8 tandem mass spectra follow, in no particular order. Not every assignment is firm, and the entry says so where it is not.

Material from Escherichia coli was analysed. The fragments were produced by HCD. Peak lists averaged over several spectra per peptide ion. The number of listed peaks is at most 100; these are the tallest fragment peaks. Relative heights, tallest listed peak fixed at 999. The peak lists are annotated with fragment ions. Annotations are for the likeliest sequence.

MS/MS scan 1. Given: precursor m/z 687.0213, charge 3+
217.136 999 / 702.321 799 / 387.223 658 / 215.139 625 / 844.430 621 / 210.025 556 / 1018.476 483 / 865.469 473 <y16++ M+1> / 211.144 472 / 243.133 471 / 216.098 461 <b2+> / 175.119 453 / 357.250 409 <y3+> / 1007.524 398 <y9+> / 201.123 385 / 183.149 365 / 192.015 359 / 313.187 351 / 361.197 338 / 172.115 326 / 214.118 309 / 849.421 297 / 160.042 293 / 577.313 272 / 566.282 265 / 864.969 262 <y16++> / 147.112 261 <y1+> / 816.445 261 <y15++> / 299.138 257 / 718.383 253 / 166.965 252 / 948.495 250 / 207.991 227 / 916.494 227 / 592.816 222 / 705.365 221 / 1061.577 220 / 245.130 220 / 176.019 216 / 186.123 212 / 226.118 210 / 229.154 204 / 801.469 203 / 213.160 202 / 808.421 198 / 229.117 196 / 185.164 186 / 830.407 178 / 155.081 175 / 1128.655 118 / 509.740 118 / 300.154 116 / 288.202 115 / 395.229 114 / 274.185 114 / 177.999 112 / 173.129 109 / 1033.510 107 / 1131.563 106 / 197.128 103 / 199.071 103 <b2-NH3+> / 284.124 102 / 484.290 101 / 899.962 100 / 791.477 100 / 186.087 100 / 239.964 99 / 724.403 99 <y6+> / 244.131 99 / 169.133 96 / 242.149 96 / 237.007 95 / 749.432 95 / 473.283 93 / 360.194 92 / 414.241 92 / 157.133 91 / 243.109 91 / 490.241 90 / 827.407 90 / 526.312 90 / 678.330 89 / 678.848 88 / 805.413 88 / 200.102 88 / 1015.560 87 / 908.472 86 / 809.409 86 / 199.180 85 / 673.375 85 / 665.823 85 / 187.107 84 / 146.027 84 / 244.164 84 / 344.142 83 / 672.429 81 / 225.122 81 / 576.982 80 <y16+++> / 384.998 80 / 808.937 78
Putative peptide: TNN[+0.9840]PPSAQIKPGEYGFPLK, 0.85
Calculated monoisotopic mass: 2058.0422 Da
Cleavages seen: 7 of 18
Protein's organism: Escherichia coli

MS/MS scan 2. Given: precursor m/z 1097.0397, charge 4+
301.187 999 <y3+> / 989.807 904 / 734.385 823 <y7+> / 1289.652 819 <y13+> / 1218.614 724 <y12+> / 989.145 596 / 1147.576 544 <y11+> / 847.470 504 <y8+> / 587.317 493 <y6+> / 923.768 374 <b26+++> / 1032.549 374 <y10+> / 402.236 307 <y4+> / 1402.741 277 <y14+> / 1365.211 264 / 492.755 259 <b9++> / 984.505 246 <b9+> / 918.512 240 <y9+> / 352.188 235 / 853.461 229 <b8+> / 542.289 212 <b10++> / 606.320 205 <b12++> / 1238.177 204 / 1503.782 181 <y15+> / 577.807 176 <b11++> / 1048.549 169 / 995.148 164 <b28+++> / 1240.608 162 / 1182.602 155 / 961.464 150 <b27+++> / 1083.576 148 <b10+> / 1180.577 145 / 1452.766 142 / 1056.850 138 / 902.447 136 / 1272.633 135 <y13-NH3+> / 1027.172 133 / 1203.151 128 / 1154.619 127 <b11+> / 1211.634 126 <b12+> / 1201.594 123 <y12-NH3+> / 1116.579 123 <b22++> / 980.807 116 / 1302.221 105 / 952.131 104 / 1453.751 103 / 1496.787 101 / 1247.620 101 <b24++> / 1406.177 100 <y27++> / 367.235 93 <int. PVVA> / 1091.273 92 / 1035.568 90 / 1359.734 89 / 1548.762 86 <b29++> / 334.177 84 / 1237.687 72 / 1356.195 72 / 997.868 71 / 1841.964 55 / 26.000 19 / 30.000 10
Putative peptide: TC[+57.0215]PKPVVAMVAGYSIGGGHVLHMMC[+57.0215]DLTIAADNAIFGQTGPK, 0.99
Calculated monoisotopic mass: 4384.1299 Da
Cleavages seen: 21 of 41
Protein's organism: Escherichia coli

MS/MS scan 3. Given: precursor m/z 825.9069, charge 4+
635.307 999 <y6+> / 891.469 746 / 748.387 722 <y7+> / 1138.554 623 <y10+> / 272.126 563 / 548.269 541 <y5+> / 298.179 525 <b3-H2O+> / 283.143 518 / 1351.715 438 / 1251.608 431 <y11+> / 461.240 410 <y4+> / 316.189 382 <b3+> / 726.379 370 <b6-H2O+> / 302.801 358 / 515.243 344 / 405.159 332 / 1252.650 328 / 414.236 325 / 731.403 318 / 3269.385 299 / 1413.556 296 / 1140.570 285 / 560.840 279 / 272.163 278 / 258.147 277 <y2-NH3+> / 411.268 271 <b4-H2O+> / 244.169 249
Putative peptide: TLTIWEAQFGDFAN[+0.9840]GAQVVIDQFISSGEQK, 0.60

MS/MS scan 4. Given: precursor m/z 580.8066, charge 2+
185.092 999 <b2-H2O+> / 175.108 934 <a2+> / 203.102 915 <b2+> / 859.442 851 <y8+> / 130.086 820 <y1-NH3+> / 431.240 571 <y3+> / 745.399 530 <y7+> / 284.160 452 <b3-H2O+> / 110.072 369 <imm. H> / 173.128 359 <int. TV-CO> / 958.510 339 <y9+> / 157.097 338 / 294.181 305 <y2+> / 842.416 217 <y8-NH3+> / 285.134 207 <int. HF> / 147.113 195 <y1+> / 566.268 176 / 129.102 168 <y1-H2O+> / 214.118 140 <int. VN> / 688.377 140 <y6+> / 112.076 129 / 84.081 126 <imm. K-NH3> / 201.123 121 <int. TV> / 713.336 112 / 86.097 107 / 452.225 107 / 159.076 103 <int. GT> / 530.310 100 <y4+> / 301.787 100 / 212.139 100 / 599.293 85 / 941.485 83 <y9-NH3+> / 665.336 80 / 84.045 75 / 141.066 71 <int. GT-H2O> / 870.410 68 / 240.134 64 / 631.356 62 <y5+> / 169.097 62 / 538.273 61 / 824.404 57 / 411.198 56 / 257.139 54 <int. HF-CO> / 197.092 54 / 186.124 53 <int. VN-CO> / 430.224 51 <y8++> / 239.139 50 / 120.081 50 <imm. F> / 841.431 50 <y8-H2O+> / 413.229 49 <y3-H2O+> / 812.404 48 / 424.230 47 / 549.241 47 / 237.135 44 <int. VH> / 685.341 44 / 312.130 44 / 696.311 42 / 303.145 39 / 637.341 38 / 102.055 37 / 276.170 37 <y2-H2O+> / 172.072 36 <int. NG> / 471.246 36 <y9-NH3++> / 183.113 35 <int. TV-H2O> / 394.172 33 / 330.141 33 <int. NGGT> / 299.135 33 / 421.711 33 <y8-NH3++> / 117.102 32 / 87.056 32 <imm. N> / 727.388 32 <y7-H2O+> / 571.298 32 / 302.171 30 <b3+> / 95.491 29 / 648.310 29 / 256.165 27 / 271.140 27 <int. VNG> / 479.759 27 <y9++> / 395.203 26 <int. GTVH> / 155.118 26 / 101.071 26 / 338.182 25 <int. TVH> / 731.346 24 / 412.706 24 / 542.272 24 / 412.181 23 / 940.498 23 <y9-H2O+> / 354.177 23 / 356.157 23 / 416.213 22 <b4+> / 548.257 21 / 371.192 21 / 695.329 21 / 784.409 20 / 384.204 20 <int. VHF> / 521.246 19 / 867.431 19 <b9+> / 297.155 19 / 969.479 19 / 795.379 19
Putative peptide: TTVNGGTVHFK, 0.99
Calculated monoisotopic mass: 1159.5986 Da
Cleavages seen: 9 of 10
Protein's organism: Escherichia coli

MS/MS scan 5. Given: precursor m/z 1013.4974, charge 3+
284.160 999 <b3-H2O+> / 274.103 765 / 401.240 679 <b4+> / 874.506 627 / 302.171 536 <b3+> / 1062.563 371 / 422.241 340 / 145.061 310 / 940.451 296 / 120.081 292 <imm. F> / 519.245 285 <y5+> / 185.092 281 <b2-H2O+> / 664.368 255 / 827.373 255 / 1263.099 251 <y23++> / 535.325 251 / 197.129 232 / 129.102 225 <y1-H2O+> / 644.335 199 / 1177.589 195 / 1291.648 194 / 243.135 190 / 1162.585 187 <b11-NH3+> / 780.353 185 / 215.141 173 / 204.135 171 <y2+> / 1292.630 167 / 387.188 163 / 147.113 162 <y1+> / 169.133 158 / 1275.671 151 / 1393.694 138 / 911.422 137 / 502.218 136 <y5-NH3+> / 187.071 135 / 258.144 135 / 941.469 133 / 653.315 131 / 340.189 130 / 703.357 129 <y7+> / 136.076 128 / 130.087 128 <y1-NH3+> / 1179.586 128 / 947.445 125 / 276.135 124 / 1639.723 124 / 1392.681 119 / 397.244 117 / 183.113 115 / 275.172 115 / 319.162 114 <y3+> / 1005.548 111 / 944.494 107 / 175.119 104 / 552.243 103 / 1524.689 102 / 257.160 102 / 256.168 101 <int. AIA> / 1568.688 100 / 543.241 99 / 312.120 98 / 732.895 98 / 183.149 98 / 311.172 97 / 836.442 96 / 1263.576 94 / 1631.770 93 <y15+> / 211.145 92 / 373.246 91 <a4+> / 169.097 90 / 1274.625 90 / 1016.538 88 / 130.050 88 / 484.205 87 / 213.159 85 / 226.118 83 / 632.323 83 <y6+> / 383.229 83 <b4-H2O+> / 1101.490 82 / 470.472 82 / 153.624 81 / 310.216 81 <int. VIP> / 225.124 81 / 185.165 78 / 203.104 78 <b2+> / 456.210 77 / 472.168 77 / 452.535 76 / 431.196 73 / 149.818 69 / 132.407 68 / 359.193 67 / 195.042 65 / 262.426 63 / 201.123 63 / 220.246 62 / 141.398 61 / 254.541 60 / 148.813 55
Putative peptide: TTVVIPPQN[+0.9840]DIDLHANDMNFVAIAEN[+0.9840]GK, 0.50 / TTVVIPPQNDIDLHAN[+0.9840]DMNFVAIAEN[+0.9840]GK, 0.20 / TTVVIPPQNDIDLHANDMN[+0.9840]FVAIAEN[+0.9840]GK, 0.20
Same sequence; the site is what is uncertain.
Protein's organism: Escherichia coli

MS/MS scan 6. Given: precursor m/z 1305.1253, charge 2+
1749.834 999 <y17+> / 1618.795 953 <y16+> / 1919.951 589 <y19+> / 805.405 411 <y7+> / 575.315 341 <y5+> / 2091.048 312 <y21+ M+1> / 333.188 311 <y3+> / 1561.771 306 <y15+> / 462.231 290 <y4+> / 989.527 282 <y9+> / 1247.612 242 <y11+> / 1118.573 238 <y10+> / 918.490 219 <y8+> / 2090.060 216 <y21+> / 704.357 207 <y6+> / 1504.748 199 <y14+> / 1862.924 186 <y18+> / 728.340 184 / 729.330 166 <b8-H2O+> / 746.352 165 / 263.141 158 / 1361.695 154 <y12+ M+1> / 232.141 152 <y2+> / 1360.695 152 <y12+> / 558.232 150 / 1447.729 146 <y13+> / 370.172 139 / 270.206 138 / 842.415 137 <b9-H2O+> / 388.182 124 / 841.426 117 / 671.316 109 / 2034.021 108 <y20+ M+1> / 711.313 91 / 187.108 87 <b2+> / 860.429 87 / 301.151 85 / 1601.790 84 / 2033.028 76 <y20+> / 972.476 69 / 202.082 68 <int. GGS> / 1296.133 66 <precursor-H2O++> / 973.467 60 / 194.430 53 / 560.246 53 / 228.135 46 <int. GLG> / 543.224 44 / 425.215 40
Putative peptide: SVN[+0.9840]SMGLGIMGGGSLEEALTELETGR, 0.99
Calculated monoisotopic mass: 2608.2360 Da
Cleavages seen: 21 of 25
Protein's organism: Escherichia coli

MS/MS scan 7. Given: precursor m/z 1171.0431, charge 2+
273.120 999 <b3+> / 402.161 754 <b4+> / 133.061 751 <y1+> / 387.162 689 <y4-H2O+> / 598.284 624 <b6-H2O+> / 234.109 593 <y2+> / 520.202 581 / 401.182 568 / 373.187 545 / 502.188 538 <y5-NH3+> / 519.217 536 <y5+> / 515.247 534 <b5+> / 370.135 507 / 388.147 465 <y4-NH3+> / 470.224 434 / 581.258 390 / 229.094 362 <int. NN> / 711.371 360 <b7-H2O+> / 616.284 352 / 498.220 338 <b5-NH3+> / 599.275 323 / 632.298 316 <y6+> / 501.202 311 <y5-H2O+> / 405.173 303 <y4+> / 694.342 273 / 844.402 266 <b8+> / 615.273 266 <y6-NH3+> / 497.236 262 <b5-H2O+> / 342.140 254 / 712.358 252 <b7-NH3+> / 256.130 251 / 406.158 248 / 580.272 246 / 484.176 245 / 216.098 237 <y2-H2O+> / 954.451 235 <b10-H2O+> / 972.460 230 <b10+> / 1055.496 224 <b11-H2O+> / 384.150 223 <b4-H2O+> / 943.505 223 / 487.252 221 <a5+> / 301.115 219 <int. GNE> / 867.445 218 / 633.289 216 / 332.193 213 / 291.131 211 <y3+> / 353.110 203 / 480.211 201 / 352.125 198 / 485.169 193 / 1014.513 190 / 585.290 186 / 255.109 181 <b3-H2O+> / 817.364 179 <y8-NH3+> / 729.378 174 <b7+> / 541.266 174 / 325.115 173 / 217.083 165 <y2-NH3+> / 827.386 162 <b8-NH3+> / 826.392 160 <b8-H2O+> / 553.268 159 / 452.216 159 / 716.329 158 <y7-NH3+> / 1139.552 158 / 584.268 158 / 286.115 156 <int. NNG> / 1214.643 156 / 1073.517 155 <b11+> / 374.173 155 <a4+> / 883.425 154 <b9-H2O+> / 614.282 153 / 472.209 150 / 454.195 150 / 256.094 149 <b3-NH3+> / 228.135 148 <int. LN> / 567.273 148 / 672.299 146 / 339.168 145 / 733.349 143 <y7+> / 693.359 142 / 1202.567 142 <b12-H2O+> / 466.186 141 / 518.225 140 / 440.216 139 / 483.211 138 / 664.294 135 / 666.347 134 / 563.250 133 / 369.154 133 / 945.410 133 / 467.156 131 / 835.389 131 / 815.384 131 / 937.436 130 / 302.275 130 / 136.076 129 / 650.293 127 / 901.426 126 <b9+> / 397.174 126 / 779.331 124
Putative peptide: TGNELTLDGATFSAETTLNNGTN, 0.99
Calculated monoisotopic mass: 2340.0717 Da
Cleavages seen: 15 of 22

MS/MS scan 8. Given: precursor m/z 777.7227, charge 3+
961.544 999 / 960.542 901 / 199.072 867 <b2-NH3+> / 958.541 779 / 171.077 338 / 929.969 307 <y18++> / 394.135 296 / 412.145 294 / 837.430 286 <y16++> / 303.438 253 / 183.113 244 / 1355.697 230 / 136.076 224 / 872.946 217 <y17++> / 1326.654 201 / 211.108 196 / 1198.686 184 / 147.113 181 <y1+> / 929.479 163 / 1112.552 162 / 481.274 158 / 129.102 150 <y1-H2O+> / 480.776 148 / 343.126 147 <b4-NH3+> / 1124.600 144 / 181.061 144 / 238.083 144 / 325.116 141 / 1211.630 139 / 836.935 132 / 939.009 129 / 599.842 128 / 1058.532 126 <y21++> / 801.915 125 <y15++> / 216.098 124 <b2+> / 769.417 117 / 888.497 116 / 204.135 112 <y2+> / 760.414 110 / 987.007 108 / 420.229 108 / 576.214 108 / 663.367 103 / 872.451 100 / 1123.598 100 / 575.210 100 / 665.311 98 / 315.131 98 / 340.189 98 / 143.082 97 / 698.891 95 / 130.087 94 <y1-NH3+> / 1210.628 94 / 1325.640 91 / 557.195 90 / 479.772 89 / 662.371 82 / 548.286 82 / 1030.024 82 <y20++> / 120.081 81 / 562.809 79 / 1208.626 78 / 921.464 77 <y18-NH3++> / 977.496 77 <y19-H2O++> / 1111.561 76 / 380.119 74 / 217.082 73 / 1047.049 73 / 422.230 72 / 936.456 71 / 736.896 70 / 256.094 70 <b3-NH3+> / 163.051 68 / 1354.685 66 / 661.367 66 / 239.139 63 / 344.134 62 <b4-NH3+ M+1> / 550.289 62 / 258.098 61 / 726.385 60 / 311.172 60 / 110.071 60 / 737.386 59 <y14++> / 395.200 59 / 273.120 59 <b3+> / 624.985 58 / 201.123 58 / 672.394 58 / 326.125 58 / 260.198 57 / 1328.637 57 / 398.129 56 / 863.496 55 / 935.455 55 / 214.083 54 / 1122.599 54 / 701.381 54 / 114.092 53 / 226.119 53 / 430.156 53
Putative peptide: TNGSLNAAEATETLRNALANN[+0.9840]GK, 0.65 / TNGSLNAAEATETLRN[+0.9840]ALANNGK, 0.10 / TNGSLNAAEATETLRNALAN[+0.9840]NGK, 0.05 / TNGSLN[+0.9840]AAEATETLRNALANNGK, 0.05
Same sequence; the site is what is uncertain.
Protein's organism: Escherichia coli